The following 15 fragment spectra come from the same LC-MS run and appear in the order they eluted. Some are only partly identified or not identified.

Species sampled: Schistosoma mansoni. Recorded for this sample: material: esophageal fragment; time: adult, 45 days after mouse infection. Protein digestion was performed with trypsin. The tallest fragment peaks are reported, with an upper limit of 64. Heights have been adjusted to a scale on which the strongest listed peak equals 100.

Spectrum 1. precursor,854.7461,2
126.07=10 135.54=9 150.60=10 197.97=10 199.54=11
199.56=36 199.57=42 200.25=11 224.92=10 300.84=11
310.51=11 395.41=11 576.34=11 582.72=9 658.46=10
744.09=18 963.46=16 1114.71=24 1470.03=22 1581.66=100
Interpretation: none found
Neutral mass: 1707.478 Da

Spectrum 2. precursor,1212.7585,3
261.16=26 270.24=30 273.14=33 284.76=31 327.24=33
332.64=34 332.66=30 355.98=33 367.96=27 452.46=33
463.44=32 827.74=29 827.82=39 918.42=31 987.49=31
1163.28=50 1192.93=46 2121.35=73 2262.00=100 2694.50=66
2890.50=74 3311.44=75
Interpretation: unidentified
Neutral mass: 3635.254 Da

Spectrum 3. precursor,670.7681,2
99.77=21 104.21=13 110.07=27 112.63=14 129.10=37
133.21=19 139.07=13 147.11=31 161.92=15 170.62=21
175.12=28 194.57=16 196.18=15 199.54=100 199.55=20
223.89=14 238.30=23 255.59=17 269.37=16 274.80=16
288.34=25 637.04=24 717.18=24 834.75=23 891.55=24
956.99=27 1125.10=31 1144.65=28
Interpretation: unassigned
Neutral mass: 1339.522 Da

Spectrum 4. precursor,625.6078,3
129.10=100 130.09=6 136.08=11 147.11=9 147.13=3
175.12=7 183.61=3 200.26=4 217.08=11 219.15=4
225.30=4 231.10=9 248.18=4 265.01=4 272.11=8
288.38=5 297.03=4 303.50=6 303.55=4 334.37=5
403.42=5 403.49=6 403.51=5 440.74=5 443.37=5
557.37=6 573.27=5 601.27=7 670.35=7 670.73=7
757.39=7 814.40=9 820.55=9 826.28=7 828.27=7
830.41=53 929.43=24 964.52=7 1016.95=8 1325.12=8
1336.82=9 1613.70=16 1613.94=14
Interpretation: no peptide assigned
Neutral mass: 1873.802 Da

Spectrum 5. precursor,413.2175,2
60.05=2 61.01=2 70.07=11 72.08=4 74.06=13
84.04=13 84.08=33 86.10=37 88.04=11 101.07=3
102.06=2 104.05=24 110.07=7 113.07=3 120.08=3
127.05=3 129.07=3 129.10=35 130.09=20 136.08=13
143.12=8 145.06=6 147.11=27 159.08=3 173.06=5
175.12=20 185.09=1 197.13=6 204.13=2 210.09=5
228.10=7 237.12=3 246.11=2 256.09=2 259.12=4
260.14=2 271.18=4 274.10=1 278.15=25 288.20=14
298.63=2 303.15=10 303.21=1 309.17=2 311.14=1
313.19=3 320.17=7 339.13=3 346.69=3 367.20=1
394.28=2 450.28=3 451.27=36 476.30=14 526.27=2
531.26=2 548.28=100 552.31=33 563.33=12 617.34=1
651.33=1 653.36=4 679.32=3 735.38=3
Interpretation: not identified
Neutral mass: 824.420 Da

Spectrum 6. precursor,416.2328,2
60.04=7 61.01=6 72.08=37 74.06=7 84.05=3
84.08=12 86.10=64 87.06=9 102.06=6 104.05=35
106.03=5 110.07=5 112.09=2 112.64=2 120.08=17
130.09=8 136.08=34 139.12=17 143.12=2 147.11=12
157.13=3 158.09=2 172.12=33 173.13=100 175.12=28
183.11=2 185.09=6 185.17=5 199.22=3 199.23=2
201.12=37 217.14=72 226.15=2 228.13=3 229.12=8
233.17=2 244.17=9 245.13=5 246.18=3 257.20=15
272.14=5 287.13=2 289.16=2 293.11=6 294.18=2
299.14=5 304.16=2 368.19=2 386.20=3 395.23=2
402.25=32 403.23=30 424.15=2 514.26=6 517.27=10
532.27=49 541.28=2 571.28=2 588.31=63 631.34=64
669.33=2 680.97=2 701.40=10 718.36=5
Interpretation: SLVEVER
Reliability: probable
Modified residues: none; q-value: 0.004; Neutral mass: 830.451 Da; Residues the ladder does not order: S1-L2
Explained peaks: 60.04 (a1+), 72.08 (imm V), 84.05 (imm E-H2O), 86.10 (imm L/I), 102.06 (imm E), 112.09 (imm R-NH3), 158.09 (y1-NH3+), 173.13 (a2+), 175.12 (y1+), 183.11 (b2-H2O+), 201.12 (b2+), 229.12 (internal VE), 287.13 (y2-NH3+), 304.16 (y2+), 386.20 (y3-NH3+), 403.23 (y3+), 514.26 (y4-H2O+), 532.27 (y4+), 631.34 (y5+)
Further peaks fit a co-eluting peptide: MIADINR, 2+, precursor 416.72. Ions: 245.13 (b2+), 289.16 (y2+), 402.25 (y3+), 517.27 (y4+), 588.31 (y5+), 701.40 (y6+)

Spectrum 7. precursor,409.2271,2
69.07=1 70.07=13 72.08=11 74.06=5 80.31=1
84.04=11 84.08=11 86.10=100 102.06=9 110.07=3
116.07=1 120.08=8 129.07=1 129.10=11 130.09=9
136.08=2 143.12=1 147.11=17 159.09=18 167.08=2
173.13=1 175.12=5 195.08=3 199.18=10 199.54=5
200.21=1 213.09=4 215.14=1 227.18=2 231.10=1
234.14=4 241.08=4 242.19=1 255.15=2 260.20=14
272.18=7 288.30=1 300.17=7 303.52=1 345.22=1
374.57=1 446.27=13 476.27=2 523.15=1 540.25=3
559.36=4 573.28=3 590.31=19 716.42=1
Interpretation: none found
Neutral mass: 816.440 Da

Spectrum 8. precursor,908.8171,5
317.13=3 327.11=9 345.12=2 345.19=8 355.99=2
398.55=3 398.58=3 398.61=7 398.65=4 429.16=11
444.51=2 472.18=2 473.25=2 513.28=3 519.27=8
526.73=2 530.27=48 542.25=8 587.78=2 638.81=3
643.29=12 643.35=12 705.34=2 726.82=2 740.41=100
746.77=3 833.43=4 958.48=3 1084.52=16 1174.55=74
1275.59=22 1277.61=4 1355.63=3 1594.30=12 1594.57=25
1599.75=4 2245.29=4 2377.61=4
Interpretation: unassigned
Neutral mass: 4539.049 Da

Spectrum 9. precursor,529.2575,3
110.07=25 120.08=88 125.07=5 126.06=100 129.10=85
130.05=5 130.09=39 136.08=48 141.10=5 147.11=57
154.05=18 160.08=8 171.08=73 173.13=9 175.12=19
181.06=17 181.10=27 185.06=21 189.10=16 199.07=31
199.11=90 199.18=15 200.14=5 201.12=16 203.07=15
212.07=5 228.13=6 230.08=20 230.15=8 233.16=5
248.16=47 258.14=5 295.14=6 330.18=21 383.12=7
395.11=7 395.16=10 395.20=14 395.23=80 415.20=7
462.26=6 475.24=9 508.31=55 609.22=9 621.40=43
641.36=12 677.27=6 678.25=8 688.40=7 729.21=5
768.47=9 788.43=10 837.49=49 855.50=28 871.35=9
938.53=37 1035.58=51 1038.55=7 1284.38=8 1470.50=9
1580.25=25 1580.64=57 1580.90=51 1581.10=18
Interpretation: not identified
Neutral mass: 1584.751 Da

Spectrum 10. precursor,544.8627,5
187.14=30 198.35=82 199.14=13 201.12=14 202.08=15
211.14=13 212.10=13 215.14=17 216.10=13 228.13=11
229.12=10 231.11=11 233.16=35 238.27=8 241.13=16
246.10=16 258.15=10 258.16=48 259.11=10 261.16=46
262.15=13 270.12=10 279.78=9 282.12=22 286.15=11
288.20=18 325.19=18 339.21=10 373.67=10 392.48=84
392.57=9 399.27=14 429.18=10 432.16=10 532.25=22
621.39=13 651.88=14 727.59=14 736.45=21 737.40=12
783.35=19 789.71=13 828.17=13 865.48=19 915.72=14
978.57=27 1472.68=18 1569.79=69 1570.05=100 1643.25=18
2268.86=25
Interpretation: unknown
Neutral mass: 2719.277 Da

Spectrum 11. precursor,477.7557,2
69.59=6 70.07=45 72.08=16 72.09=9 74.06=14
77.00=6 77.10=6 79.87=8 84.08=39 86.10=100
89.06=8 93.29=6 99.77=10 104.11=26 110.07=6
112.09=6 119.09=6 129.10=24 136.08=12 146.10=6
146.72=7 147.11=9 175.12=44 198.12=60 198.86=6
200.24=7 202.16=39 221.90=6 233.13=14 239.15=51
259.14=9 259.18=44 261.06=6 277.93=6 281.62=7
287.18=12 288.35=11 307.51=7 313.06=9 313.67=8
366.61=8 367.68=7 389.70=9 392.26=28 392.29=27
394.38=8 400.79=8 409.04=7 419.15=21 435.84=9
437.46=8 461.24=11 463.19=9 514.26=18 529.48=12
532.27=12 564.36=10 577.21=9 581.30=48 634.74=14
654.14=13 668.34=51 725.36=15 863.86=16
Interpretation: none found
Neutral mass: 953.497 Da

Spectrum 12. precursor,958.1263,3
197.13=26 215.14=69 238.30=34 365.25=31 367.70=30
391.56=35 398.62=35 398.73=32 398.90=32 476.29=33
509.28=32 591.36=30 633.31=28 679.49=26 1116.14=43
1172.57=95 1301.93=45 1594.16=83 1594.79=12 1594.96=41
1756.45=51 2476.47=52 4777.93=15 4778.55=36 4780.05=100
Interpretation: no confident match
Neutral mass: 2871.357 Da

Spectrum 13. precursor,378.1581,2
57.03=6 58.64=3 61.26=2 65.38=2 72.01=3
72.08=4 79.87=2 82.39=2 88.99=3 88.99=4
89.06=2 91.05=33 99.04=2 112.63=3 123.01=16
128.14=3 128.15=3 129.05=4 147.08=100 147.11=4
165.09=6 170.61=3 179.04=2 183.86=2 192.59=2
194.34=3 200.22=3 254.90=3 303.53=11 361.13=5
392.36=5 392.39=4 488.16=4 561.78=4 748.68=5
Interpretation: not identified
Neutral mass: 754.302 Da

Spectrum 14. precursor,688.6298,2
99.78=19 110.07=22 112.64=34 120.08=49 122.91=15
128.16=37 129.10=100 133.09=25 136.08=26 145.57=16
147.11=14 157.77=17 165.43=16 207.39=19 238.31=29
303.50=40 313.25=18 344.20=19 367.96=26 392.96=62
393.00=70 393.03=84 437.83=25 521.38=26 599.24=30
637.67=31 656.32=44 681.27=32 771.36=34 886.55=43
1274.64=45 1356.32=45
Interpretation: unknown
Neutral mass: 1375.245 Da

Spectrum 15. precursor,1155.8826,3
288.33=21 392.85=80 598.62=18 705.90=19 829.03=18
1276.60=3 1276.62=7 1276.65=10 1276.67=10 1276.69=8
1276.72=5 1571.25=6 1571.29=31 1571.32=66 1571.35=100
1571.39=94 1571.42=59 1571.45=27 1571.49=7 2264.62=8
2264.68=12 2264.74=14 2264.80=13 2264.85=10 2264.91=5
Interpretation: no reliable match
Neutral mass: 3464.626 Da